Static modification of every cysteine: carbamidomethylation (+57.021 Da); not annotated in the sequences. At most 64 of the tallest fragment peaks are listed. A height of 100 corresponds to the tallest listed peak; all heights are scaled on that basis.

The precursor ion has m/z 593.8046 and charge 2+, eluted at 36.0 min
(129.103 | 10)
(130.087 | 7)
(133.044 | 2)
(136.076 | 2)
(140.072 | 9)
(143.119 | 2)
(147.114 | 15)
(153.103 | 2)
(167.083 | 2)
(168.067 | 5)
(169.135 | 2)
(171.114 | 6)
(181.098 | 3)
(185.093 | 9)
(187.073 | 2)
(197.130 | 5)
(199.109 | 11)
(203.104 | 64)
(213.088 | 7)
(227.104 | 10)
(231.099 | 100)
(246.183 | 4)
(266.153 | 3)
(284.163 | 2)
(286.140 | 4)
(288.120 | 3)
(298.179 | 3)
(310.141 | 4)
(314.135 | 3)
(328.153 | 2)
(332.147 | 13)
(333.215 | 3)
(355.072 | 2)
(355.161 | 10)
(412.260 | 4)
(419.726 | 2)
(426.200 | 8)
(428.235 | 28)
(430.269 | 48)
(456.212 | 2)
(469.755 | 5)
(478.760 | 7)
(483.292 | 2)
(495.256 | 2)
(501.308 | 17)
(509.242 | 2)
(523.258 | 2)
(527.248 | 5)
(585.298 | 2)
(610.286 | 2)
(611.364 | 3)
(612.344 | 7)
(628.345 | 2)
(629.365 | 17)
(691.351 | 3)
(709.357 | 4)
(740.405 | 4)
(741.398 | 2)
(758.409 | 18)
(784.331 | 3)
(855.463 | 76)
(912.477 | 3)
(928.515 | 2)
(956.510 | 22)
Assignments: 147.114 = y1; 246.183 = y2; 333.215 = y3; 430.269 = y4; 501.308 = y5; 629.365 = y6; 758.409 = y7; 855.463 = y8; 428.235 = y8++; 956.510 = y9; 478.760 = y9++; 231.099 = b2; 332.147 = b3; 129.103 = y1-H2O; 130.087 = y1-NH3; 412.260 = y4-H2O; 483.292 = y5-H2O; 612.344 = y6-NH3; 740.405 = y7-H2O; 419.726 = y8-NH3++; 469.755 = y9-H2O++; 213.088 = b2-H2O; 314.135 = b3-H2O; 203.104 = a2; 167.083 = int. PS-H2O; 171.114 = int. TP-CO; 181.098 = int. TP-H2O; 185.093 = int. PS; 199.109 = int. TP; 227.104 = int. PE; 266.153 = int. PSV-H2O; 284.163 = int. PSV; 310.141 = int. ETP-H2O; 328.153 = int. ETP; 355.161 = int. PEQ; 426.200 = int. PEQA; 456.212 = int. TPEQ; 523.258 = int. PEQAP; 610.286 = int. PEQAPS
Call: TETPEQAPSVK
How sure: almost certain
Modified residues: none
Chemical formula: C50H83N13O20
Bond coverage: 9 of 10
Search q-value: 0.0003
Order not shown by the fragments: T1-E2

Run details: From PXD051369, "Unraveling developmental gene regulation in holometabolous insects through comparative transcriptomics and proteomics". Sample origin: Bombyx mori. Conditions of this sample: material: whole animal; time: egg, freshly laid (white); stage: egg. The protein sample was treated with trypsin for digestion. Instrument: Orbitrap Exploris 480; fragmentation: HCD.